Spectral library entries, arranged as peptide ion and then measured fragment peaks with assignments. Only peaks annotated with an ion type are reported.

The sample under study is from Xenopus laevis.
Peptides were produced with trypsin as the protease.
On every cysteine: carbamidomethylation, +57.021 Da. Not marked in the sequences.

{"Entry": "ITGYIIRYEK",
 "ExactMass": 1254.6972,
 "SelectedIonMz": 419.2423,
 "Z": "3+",
 "mass_to_charge": [84.0829,86.0989,129.1007,130.0839,136.0763,147.1121,159.0737,187.1434,193.0964,215.1413,221.0910,258.1451,276.1598,322.1451,334.1741,383.2775,439.2242,578.2827,595.3318,690.4120,691.3779,708.3991,804.4765,821.4839,984.5302,1041.5658,1124.6199,1142.6456],
 "i": [0.04,0.41,0.03,0.02,0.13,0.04,0.02,0.20,0.09,0.11,0.06,0.04,0.03,0.09,0.02,0.02,0.03,0.03,0.10,0.02,0.03,0.19,0.03,0.20,0.03,0.03,0.06,1.00],
 "ann": ["imm(K-NH3)","imm(L/I)","y1-H2O","y1-NH3","imm(Y)","y1","int(TG)","a2","int(GY-CO)","b2","int(GY)","y2-H2O","y2","int(TGY)","int(GYI)","int(IIR)","y3","y4-NH3","y4","y5-H2O","y5-NH3","y5","y6-NH3","y6","y7","y8","y9-H2O","y9"]}
Estimated probability: 0.99

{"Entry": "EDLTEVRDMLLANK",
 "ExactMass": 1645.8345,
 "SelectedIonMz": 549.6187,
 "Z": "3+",
 "mass_to_charge": [84.0823,86.0962,129.1007,147.1111,217.0863,227.0589,244.1353,245.0786,261.1472,332.1893,385.2180,441.2029,445.2873,480.7823,558.3763,586.3290,940.4432,1059.6047,1170.6416,1184.6012,1188.6641,1271.6553,1289.7252,1402.7625,1517.7848],
 "i": [0.10,0.49,0.34,0.15,0.14,0.14,0.14,0.16,0.25,0.15,0.10,0.25,0.21,0.21,0.14,0.09,0.19,0.52,0.17,0.10,0.64,0.14,1.00,0.24,0.14],
 "ann": ["imm(K-NH3)","imm(L/I)","y1-H2O","y1","a2","b2-H2O","y2-NH3","b2","y2","y3","int(EVR)","b4-H2O","y4","y8++","y5","y10-NH3++","b8-H2O","y9","y10-H2O","b10-H2O","y10","y11-H2O","y11","y12","y13"]}
Estimated probability: 0.99

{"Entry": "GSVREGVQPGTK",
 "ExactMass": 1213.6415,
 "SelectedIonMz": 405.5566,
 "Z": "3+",
 "mass_to_charge": [84.0456,101.0722,117.0643,129.1008,145.0617,147.1113,248.1598,256.1365,305.1815,384.2180,400.2369,402.2338,407.2054,486.2611,512.2858,513.2563,529.2820,530.2972,568.2870,570.3016,586.3030,629.3734,657.3785,667.3630,669.3732,685.3655,795.4281,813.4297,815.4371,954.5162,971.5544,1053.5895,1070.6163],
 "i": [0.10,0.12,0.06,0.06,0.08,0.06,0.11,0.10,0.23,0.15,0.12,0.16,0.08,0.08,0.23,0.14,0.06,0.06,0.05,0.06,0.38,0.07,1.00,0.19,0.12,0.91,0.23,0.17,0.05,0.09,0.17,0.17,0.58],
 "ann": ["imm(E-H2O)","imm(Q)","a2","y1-H2O","b2","y1","y2","b5-H2O++","y3","y4-H2O","b4","y4","b8++","y9++","y5-H2O","y5-NH3","b5","y5","b6-H2O","y11-H2O++","b6","y6","a7","b7-H2O","y7-NH3","b7","b8-H2O","b8","y8","y9-NH3","y9","y10-NH3","y10"]}
Estimated probability: 0.99